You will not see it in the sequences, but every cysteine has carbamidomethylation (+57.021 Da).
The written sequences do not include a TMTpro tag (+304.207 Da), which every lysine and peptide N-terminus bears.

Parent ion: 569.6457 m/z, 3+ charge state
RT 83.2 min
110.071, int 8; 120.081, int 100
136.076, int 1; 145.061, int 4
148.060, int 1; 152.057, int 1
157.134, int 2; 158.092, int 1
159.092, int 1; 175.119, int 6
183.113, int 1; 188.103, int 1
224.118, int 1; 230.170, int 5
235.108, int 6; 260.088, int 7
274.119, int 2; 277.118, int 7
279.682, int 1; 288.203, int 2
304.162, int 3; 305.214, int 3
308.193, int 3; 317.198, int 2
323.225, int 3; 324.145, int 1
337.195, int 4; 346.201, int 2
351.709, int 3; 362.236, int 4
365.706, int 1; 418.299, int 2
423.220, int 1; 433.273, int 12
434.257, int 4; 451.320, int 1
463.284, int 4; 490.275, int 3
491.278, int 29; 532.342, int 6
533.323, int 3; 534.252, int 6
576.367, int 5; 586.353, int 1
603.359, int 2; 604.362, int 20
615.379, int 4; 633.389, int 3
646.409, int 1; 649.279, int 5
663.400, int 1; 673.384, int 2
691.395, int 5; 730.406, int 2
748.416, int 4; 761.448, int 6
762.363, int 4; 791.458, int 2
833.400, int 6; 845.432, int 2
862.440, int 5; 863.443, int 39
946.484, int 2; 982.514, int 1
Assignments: 175.119 [y1 +R]; 304.162 [y2 +E]; 534.252 [y4 +TE]; 649.279 [y5 +D]; 762.363 [y6 +I]; 833.400 [y7 +A]; 946.484 [y8 +L]; 433.273 [b1 +Q]; 532.342 [b2 +V]; 633.389 [b3 +T]; 761.448 [b4 +Q]; 158.092 [y1-NH3]; 615.379 [b3-H2O]; 305.214 [tag ion]
Rank 1: QVTQLAIDTEER
Reliability: 0.99
Mods: only the fixed ones
Formula: C66[13C]7H124N18[15N]2O26
Backbone bonds with an ion: 10 of 11
Protein: Eukaryotic translation initiation factor 4 gamma 1 (EIF4G1, Q04637)
Taxon: Homo sapiens
Precursor neutral mass: 1705.915 Da

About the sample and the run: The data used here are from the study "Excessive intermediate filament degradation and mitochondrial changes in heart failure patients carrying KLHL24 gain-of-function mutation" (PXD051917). The sample under study is from Homo sapiens. Proteolysis: trypsin. Note that the data were acquired on Orbitrap Exploris 480 with HCD fragmentation.